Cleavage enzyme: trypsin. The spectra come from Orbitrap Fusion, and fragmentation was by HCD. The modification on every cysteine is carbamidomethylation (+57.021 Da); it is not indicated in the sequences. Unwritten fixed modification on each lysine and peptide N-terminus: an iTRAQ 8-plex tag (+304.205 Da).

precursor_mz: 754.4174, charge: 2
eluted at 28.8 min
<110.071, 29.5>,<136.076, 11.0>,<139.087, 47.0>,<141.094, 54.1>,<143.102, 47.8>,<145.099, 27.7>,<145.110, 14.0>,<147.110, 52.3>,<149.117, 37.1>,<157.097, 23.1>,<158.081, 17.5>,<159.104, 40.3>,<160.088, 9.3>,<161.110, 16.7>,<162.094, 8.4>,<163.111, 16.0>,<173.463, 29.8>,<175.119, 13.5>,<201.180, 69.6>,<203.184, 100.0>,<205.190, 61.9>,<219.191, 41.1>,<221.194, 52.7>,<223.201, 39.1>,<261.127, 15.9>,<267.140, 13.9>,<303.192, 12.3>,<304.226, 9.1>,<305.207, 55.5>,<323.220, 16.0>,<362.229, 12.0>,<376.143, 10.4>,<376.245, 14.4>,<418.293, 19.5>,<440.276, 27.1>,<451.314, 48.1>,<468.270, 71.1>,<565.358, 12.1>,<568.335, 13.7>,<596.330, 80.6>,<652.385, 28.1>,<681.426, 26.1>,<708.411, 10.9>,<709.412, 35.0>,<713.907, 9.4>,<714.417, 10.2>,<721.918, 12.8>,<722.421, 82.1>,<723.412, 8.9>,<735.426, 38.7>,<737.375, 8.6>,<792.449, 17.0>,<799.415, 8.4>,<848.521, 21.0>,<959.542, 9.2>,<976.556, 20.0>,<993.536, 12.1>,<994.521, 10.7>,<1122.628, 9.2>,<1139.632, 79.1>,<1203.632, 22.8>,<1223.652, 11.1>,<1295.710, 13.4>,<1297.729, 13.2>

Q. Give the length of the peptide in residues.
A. Peptide length = 7 residues.

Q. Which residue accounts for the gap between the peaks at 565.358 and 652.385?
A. Observed 87.027, residue mass 87.032, matched to serine (S).

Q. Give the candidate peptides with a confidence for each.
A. YQIM[Oxidation]SNK
Reliability: 99%

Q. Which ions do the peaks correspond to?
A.
* 451.31 = y1
* 565.36 = y2
* 652.39 = y3
* 799.42 = y4
* 468.27 = b1
* 596.33 = b2
* 709.41 = b3
* 735.43 = y4-CH4SO
* 976.56 = y6-CH4SO
* 792.45 = b4-CH4SO
* 440.28 = a1
* 568.34 = a2
* 681.43 = a3
* 722.42 = precursor-CH4SO^2+
* 136.08 = imm(Y)
* 305.21 = whole tag